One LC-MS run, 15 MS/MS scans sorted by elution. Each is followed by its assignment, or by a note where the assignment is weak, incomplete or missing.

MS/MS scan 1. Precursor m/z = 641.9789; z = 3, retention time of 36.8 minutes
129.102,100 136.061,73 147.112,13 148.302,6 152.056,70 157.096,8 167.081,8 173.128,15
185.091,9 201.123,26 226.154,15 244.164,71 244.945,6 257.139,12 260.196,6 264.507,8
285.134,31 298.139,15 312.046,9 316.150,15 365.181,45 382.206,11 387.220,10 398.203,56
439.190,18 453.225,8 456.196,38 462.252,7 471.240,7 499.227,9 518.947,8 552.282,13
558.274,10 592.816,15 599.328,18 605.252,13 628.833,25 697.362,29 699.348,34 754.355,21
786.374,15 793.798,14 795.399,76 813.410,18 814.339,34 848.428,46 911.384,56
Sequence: ISDVHFSVKPSASASS(ph)PK - moderate, 70%; or ISDVHFSVKPSAS(ph)ASSPK - very weak, 15%; or ISDVHFSVKPSASAS(ph)SPK - very weak, 10%
These differ only in where the modification sits.
Protein's organism: Homo sapiens
Neutral mass: 1922.915 Da
Ions assigned for the first candidate: 129.102 (y1-H2O), 147.112 (y1), 157.096 (y3-H3PO4^2), 173.128 (a2), 201.123 (b2), 226.154 (y2-H2O), 244.164 (y2), 298.139 (b3-H2O), 316.150 (b3), 439.190 (SDVH internal), 456.196 (y9^2), 499.227 (DVHF internal), 552.282 (b5), 699.348 (b6), 786.374 (b7), 813.410 (y9-H3PO4), 814.339 (y8), 911.384 (y9)

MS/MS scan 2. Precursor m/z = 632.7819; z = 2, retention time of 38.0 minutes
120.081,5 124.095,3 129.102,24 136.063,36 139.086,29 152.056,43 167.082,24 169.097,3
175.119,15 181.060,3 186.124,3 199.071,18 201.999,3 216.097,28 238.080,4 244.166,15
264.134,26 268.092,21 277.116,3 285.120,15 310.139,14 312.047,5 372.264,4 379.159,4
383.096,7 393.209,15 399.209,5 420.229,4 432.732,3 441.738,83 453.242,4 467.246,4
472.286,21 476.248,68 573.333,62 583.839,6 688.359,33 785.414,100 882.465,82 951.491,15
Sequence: NTS(ph)PTPDPTVR - strong, 90%; or NTS(ph)PPTDPTVR - very weak, 10%
Two adjacent residues could be the other way round.
Precursor error: -0.3 ppm
Cleavages seen: 5 of 10
Protein's organism: Homo sapiens
Neutral mass: 1263.549 Da
Ions assigned for the first candidate: 175.119 (y1), 199.071 (b2-NH3), 216.097 (b2), 285.120 (b3-H3PO4), 310.139 (PDP internal), 383.096 (b3), 393.209 (y7^2), 432.732 (y8-H2O^2), 441.738 (y8^2), 472.286 (y4), 476.248 (y9-H3PO4^2), 785.414 (y7), 882.465 (y8), 951.491 (y9-H3PO4)

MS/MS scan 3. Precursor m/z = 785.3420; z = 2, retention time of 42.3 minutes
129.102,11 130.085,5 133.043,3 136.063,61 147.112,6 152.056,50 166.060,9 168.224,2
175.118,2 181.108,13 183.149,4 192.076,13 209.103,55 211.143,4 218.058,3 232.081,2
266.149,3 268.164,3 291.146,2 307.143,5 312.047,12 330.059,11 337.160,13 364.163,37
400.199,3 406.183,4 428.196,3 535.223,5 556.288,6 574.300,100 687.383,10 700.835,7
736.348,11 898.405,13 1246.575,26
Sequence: AHQS(ph)ESYLPIGC(cam)K - moderate, 65%; or AHQSES(ph)YLPIGC(cam)K - very weak, 30%
These differ only in where the modification sits.
Protein's organism: Homo sapiens
Neutral mass: 1568.669 Da
Ions assigned for the first candidate: 129.102 (y1-H2O), 130.085 (y1-NH3), 133.043 (Imm-C(cam)), 147.112 (y1), 181.108 (a2), 183.149 (LP-CO internal), 209.103 (b2), 211.143 (LP internal), 218.058 (GC(cam) internal), 268.164 (PIG internal), 307.143 (y2), 337.160 (b3), 364.163 (y3), 406.183 (b4-H3PO4), 428.196 (PIGC(cam) internal), 535.223 (b5-H3PO4), 574.300 (y5), 687.383 (y6), 700.835 (y12-H3PO4^2), 736.348 (precursor-H3PO4^2), 898.405 (b8-H3PO4)

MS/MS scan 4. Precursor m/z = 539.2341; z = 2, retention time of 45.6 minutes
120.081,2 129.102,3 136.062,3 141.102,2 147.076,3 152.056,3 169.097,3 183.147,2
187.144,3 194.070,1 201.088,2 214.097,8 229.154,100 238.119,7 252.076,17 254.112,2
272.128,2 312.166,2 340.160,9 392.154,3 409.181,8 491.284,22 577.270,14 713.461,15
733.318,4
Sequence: SSPAGNS(ph)PAPL - weak, 55%
Neutral mass: 1076.454 Da
Ions assigned: 141.102 (PA-CO internal), 147.076 (a2), 169.097 (PA internal), 229.154 (y2), 254.112 (b3-H2O), 272.128 (b3), 340.160 (PAGN internal)

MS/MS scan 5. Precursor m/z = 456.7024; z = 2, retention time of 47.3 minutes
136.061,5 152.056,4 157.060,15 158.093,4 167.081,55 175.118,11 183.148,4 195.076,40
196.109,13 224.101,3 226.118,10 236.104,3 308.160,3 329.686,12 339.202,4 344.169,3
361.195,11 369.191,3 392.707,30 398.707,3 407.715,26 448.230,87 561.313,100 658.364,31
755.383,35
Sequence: SS(ph)PLSWR - moderate, 65%; or S(ph)SPLSWR - very weak, 30%
These differ only in where the modification sits.
Protein's organism: Homo sapiens
Neutral mass: 911.390 Da
Ions assigned for the first candidate: 157.060 (b2-H3PO4), 158.093 (y1-NH3), 175.118 (y1), 329.686 (y5^2), 344.169 (y2-NH3), 361.195 (y2), 407.715 (precursor-H3PO4^2), 448.230 (y3), 561.313 (y4), 658.364 (y5)

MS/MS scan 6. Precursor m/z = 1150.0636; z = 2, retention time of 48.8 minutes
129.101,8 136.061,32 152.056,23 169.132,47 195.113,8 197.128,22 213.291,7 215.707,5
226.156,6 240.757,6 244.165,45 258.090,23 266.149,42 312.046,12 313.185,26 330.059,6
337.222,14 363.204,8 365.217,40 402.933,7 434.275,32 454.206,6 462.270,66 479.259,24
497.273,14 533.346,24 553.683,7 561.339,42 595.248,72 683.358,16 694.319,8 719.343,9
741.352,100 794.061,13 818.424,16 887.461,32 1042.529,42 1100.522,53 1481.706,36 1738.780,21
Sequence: VPPAPVPC(cam)PPPSPGPSAVPSS(ph)PK - strong, 90%
Precursor error: +0.3 ppm
Cleavages seen: 9 of 22
Protein's organism: Homo sapiens
Neutral mass: 2298.113 Da
Ions assigned: 129.101 (y1-H2O), 169.132 (a2), 195.113 (PP internal), 197.128 (b2), 226.156 (y2-H2O), 244.165 (y2), 258.090 (PC(cam) internal), 266.149 (PPA internal), 313.185 (y3-H3PO4), 337.222 (a4), 363.204 (PPAP internal), 365.217 (b4), 434.275 (a5), 462.270 (b5), 497.273 (y5-H3PO4), 533.346 (a6), 561.339 (b6), 595.248 (y5), 694.319 (y6), 741.352 (y15^2), 818.424 (b8), 1100.522 (y22^2), 1481.706 (y15), 1738.780 (y17)

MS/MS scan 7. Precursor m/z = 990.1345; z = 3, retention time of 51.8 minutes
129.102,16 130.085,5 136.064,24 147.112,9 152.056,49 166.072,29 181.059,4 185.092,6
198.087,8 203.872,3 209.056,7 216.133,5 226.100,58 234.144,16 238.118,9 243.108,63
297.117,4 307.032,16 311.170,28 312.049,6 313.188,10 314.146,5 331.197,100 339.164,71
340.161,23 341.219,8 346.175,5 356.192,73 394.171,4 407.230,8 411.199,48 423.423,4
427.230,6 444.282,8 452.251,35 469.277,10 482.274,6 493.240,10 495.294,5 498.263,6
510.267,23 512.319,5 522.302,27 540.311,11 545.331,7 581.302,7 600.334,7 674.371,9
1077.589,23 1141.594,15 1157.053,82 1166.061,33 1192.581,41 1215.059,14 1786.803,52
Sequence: QNLLAPQNAVS(ph)SEETNDFKQETLPSK - very weak, 35%; or QNLLAPQNAVSS(ph)EETNDFKQETLPSK - very weak, 30%; or QNLLAPQNAVSSEET(ph)NDFKQETLPSK - very weak, 25%
These differ only in where the modification sits.
Protein's organism: Homo sapiens
Neutral mass: 2967.382 Da
Ions assigned for the first candidate: 129.102 (y1-H2O), 130.085 (y1-NH3), 147.112 (y1), 185.092 (PS internal), 216.133 (y2-H2O), 234.144 (y2), 243.108 (b2), 313.188 (y3-H2O), 314.146 (QNA internal), 331.197 (y3), 339.164 (b3-NH3), 340.161 (PQN internal), 341.219 (NLL internal), 356.192 (b3), 411.199 (APQN internal), 444.282 (y4), 452.251 (b4-NH3), 469.277 (b4), 510.267 (PQNAV internal), 512.319 (a5), 522.302 (b5-H2O), 540.311 (b5), 545.331 (y5), 674.371 (y6), 1077.589 (y9), 1166.061 (y21-H3PO4^2), 1215.059 (y21^2)

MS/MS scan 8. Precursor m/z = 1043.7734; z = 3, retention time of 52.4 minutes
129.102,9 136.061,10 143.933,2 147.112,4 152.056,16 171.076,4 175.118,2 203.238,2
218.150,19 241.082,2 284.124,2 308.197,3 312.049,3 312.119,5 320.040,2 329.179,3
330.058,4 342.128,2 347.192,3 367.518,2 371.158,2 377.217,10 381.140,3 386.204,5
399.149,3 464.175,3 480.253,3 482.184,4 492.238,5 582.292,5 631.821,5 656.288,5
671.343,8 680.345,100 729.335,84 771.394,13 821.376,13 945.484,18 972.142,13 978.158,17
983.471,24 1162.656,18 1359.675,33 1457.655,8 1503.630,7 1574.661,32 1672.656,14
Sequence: (pyro)-QEASTGQS(ph)PEDHASLAPPLS(ph)PDHSSLEAK - weak, 55%; or (pyro)-QEASTGQSPEDHAS(ph)LAPPLS(ph)PDHSSLEAK - very weak, 15%; or (pyro)-QEAST(ph)GQSPEDHASLAPPLS(ph)PDHSSLEAK - very weak, 15%
These differ only in where the modification sits.
Protein's organism: Homo sapiens
Neutral mass: 3128.298 Da
Ions assigned for the first candidate: 129.102 (y1-H2O), 147.112 (y1), 218.150 (y2), 241.082 (b2), 284.124 (a3), 308.197 (PPL internal), 312.119 (b3), 329.179 (y3-H2O), 342.128 (PED internal), 347.192 (y3), 371.158 (a4), 381.140 (b4-H2O), 386.204 (y7^2), 399.149 (b4), 482.184 (b5-H2O), 492.238 (y9^2), 631.821 (y12-H3PO4^2), 680.345 (y13-H3PO4^2), 729.335 (y13^2), 771.394 (y7), 983.471 (y9), 1359.675 (y13-H3PO4), 1457.655 (y13), 1503.630 (b15-H3PO4), 1574.661 (b16-H3PO4), 1672.656 (b16)

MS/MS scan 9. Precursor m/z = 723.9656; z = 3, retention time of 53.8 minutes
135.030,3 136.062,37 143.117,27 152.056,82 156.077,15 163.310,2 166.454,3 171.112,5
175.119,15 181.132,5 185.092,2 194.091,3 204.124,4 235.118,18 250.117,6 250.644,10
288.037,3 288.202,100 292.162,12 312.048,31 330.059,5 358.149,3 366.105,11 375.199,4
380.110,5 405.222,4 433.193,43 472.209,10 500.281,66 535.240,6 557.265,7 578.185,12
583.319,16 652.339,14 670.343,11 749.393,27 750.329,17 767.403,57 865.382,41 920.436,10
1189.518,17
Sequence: GLPHWNSQS(ph)SMPST(ph)PDLR - moderate, 65%; or GLPHWNSQSS(ph)MPST(ph)PDLR - very weak, 25%
These differ only in where the modification sits.
Protein's organism: Homo sapiens
Neutral mass: 2168.875 Da
Ions assigned for the first candidate: 143.117 (a2), 171.112 (b2), 175.119 (y1), 185.092 (PS internal), 235.118 (PH internal), 250.644 (y4^2), 288.202 (y2), 292.162 (y5-H3PO4^2), 366.105 (PST(ph) internal), 405.222 (b4), 433.193 (y7^2), 500.281 (y4), 535.240 (PHWN internal), 578.185 (PST(ph)PD internal), 583.319 (y5-H3PO4), 750.329 (PHWNSQ internal), 767.403 (y7-H3PO4), 865.382 (y7), 920.436 (b8)

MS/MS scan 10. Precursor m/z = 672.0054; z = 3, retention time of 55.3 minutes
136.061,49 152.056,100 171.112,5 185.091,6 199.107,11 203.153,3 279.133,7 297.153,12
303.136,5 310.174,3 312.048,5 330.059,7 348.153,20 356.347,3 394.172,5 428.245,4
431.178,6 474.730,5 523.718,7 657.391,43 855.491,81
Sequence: SPAS(ph)PLNNQGIPTPAQLTK - very weak, 35%; or S(ph)PASPLNNQGIPTPAQLTK - very weak, 25%
These differ only in where the modification sits.
Neutral mass: 2012.994 Da
Ions assigned for the first candidate: 185.091 (b2), 297.153 (PAQ internal), 428.245 (y8^2), 657.391 (y6), 855.491 (y8)

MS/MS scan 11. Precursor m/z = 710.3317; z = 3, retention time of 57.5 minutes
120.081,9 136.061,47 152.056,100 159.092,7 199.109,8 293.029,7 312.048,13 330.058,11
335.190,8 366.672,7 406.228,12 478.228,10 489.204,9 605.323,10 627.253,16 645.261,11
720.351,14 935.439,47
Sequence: LPS(ph)PTSPFSSLSQDQAATSK - weak, 45%; or LPSPTS(ph)PFSSLSQDQAATSK - very weak, 30%
These differ only in where the modification sits.
Neutral mass: 2127.973 Da
Ions assigned for the first candidate: 120.081 (Imm-F), 159.092 (y3-H2O^2), 335.190 (y3), 406.228 (y4), 605.323 (y6), 645.261 (b6-H2O), 720.351 (y7), 935.439 (y9)

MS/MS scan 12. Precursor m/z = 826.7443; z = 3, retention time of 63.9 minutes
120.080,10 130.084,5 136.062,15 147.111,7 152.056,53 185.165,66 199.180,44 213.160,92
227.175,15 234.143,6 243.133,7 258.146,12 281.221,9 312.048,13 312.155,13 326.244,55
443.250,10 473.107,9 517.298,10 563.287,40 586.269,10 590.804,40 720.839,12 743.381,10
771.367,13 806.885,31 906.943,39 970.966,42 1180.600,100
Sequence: VLLIESLATMEPDS(ph)RPELQEK - very strong, 99%
Precursor error: -0.6 ppm
Cleavages seen: 4 of 20
Protein's organism: Homo sapiens
Neutral mass: 2477.211 Da
Ions assigned: 130.084 (y1-NH3), 147.111 (y1), 185.165 (a2), 199.180 (LL-CO internal), 213.160 (b2), 227.175 (LL internal), 243.133 (IE internal), 258.146 (y2-H2O), 326.244 (b3), 443.250 (LIES internal), 517.298 (y4), 590.804 (y10-H3PO4^2), 720.839 (y12-H3PO4^2), 771.367 (y13-H3PO4^2), 806.885 (y14-H3PO4^2), 906.943 (y16-H3PO4^2), 1180.600 (y10-H3PO4)

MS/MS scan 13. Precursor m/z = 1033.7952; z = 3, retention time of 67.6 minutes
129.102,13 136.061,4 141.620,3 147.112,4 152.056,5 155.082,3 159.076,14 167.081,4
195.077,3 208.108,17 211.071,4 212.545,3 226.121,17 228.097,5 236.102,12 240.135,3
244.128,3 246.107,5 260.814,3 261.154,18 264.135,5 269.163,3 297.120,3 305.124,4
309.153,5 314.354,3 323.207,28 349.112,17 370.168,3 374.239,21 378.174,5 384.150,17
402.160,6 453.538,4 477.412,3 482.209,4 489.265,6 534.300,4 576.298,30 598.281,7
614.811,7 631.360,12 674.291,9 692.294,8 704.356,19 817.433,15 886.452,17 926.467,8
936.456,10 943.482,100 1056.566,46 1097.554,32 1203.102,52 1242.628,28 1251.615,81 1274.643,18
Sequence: TGSSS(ph)PPGGPPKPGSQLDSMLGS(ph)LQSDLNK - moderate, 75%; or TGSS(ph)SPPGGPPKPGSQLDSMLGS(ph)LQSDLNK - very weak, 15%
These differ only in where the modification sits.
Protein's organism: Homo sapiens
Neutral mass: 3098.364 Da
Ions assigned for the first candidate: 129.102 (y1-H2O), 147.112 (y1), 155.082 (PG internal), 159.076 (b2), 228.097 (b3-H2O), 244.128 (y2-NH3), 246.107 (b3), 261.154 (y2), 309.153 (PPGG internal), 323.207 (PPK internal), 370.168 (PGSQ internal), 374.239 (y3), 402.160 (b5-H3PO4), 489.265 (y4), 534.300 (PGGPPK internal), 576.298 (y5), 598.281 (PGSQLD internal), 704.356 (y6), 817.433 (y7), 886.452 (y8-H3PO4), 936.456 (y18-H3PO4^2), 943.482 (y9-H3PO4), 1056.566 (y10-H3PO4), 1097.554 (y21-H3PO4^2), 1203.102 (y24-H3PO4^2), 1274.643 (y12-H3PO4)

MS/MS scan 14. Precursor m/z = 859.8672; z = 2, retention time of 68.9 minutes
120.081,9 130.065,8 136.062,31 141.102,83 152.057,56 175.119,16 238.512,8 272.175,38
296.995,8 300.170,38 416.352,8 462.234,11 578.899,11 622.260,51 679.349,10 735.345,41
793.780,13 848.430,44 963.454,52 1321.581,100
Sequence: IWAS(ph)SMDLLC(cam)TADR - moderate, 65%; or IWASS(ph)MDLLC(cam)TADR - very weak, 35%
These differ only in where the modification sits.
Protein's organism: Homo sapiens
Neutral mass: 1717.720 Da
Ions assigned for the first candidate: 175.119 (y1), 272.175 (a2), 300.170 (b2), 462.234 (y4), 622.260 (y5), 735.345 (y6), 848.430 (y7), 963.454 (y8), 1321.581 (y12-H3PO4)

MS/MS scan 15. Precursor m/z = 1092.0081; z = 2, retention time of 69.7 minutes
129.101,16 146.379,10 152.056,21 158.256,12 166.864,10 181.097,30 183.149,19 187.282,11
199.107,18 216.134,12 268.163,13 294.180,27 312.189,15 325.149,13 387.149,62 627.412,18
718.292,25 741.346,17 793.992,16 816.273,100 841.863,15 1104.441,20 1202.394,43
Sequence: KSS(ph)SSSGDPSSDPLGSPTLLAL - very weak, 15%; or KSSS(ph)SSGDPSSDPLGSPTLLAL - very weak, 15%; or KSSSSS(ph)GDPSSDPLGSPTLLAL - very weak, 10%; or KSSSS(ph)SGDPSSDPLGSPTLLAL - very weak, 10%
These differ only in where the modification sits.
Neutral mass: 2182.002 Da
Ions assigned for the first candidate: 199.107 (b2-NH3), 216.134 (b2), 268.163 (PLG internal), 294.180 (PTL-H2O internal), 312.189 (PTL internal), 387.149 (DPSS internal), 627.412 (y6), 718.292 (b8-H3PO4), 816.273 (b8), 1104.441 (b12-H3PO4)

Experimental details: The sample comes from Homo sapiens. Cleaved with trypsin. The instrument was Q Exactive Plus.